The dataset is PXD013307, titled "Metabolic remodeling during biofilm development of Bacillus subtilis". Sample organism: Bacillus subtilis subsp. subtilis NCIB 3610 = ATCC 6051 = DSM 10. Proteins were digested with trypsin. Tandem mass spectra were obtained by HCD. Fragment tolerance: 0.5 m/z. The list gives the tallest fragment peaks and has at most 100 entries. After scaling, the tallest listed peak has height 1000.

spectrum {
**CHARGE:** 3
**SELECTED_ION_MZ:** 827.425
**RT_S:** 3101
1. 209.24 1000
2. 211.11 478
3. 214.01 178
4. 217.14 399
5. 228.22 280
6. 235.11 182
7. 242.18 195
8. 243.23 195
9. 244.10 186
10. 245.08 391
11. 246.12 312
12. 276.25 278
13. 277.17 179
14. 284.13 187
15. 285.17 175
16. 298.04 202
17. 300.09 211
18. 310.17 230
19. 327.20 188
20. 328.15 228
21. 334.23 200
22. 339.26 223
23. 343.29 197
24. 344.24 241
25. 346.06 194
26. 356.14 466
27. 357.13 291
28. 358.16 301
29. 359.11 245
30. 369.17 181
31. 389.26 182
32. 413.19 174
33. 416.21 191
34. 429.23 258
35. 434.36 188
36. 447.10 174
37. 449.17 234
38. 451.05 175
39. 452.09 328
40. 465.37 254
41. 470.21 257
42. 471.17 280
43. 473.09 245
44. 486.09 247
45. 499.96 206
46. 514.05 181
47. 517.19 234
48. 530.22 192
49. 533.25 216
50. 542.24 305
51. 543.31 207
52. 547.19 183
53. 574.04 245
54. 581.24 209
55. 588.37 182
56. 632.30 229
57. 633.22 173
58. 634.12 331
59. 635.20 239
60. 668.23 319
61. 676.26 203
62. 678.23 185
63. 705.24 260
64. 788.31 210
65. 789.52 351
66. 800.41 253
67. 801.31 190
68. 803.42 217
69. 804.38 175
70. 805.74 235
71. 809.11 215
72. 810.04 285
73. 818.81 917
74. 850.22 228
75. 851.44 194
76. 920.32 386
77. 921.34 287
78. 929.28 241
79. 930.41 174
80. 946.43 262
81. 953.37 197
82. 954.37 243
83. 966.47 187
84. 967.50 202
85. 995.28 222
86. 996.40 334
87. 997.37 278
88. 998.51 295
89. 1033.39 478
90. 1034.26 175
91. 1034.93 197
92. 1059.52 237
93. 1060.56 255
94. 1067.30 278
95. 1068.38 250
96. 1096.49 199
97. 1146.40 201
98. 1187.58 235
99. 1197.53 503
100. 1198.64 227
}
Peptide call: AHFDAYTNLIFQIQGEKTWK[Butyryl]
Confidence in the match: 0.45
Other possibilities: AHFDAYTNLIFQIQGEK[Butyryl]TWK (0.45)
The peaks do not settle the modification site.
Taxon: Bacillus subtilis | Precursor neutral mass: 2479.253 Da
Marked peaks (top candidate): {"y1": 217.14, "y4": 632.30, "y7": 946.43, "y8": 1059.52, "y9": 1187.58, "y10²⁺": 668.23, "b3": 356.14, "b4": 471.17, "b5": 542.24, "b6": 705.24, "b8": 920.32, "b9": 1033.39, "b9²⁺": 517.19, "b10²⁺": 574.04, "y6-H2O": 800.41, "b7-H2O": 788.31, "a3": 328.15, "b8 iso1": 921.34, "b9 iso1": 1034.26}